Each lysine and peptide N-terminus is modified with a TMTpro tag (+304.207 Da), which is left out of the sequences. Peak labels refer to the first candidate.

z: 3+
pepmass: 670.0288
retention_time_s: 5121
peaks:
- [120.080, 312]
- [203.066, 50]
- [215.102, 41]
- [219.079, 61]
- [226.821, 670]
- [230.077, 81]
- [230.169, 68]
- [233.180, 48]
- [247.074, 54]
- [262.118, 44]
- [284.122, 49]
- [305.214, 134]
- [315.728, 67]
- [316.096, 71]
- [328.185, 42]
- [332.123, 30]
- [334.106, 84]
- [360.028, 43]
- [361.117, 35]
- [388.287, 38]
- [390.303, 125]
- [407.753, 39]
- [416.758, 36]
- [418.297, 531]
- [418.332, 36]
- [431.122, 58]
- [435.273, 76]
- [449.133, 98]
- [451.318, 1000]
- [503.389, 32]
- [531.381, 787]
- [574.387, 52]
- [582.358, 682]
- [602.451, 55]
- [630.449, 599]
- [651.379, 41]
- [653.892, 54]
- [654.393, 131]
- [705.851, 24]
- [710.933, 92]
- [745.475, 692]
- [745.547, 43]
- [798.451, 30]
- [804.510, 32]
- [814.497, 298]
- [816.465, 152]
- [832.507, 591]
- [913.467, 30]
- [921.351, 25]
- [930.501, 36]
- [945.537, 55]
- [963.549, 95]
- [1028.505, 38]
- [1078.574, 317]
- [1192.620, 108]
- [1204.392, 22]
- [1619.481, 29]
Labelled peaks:
  451.318 y1 +K
  582.358 y2 +M
  816.465 y4 +FS
  930.501 y5 +N
  418.297 b1 +I
  531.381 b2 +L
  630.449 b3 +V
  745.475 b4 +D
  832.507 b5 +S
  963.549 b6 +M
  1078.574 b7 +D
  1192.620 b8 +N
  651.379 y3-H2O
  798.451 y4-H2O
  913.467 y5-NH3
  1028.505 y6-NH3
  814.497 b5-H2O
  945.537 b6-H2O
  390.303 a1
  503.389 a2
  602.451 a3
  804.510 a5
  203.066 internal DS
  215.102 internal VD
  219.079 internal SM
  230.077 internal DN
  247.074 internal MD
  262.118 internal NF
  316.096 internal DSM-H2O
  328.185 internal LVD
  334.106 internal DSM
  361.117 internal MDN
  449.133 internal DSMD
  120.080 Imm-F
  305.214 whole tag
Likeliest peptide: ILVDSMDNFSMK
How sure: 99%
Mods: only the fixed ones
Calculated mass: 2007.0666 Da
Mass error: -1.0 ppm
Explained intensity: 81%
Cleavages seen: 10 of 11
Protein match: ABC-type maltose transport, ATP binding protein (malK, Q6MNM2)

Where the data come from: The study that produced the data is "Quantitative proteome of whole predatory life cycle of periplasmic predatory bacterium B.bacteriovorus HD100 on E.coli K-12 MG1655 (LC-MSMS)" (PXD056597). Material from Bdellovibrio bacteriovorus HD100 was analysed. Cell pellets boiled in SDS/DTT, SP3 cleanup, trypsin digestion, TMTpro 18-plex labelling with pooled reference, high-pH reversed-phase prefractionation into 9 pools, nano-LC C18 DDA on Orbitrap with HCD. Conditions of this sample: strain: HD100 and K-12 MG1655; material: cell pellet; genotype: wild type; medium: Ca/HEPES buffer. Digestion: trypsin. The instrument was Orbitrap Fusion Lumos.